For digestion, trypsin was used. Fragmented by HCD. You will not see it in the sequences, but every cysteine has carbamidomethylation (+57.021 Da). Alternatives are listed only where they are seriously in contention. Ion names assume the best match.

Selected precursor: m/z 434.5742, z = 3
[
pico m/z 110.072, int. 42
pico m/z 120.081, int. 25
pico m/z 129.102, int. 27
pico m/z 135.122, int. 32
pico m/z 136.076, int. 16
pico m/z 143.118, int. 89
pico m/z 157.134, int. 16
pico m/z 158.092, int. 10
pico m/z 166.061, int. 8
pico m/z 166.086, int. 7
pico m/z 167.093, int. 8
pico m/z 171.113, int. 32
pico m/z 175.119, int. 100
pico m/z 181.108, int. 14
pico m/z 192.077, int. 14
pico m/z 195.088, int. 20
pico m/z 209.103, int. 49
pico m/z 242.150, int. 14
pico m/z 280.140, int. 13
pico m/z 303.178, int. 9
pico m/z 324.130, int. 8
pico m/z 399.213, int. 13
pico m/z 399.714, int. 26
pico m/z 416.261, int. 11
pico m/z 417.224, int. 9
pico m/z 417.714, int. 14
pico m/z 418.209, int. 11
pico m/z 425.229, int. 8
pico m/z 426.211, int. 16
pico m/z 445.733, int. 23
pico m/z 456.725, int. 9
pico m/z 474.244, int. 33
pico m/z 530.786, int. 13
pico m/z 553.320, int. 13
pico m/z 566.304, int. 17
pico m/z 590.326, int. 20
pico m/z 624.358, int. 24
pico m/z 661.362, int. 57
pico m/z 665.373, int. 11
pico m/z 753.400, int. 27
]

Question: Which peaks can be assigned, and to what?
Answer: y1 (175.119), a2 (143.118), internal-AH (209.103), imm H (110.072), y8 2+ (474.244), b2 (171.113), y6 (753.400), y5 (624.358), y7 2+ (445.733), internal-GH (195.088), y10 2+ (566.304), b3 (242.150), internal-AH-CO (181.108), y9 2+ (530.786), y4 (553.320), y3 (416.261), y1-NH3 (158.092), y2 (303.178), internal-GH-CO (167.093), internal-GHE (324.130)

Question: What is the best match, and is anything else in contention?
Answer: GLALGHEAHLQR 99%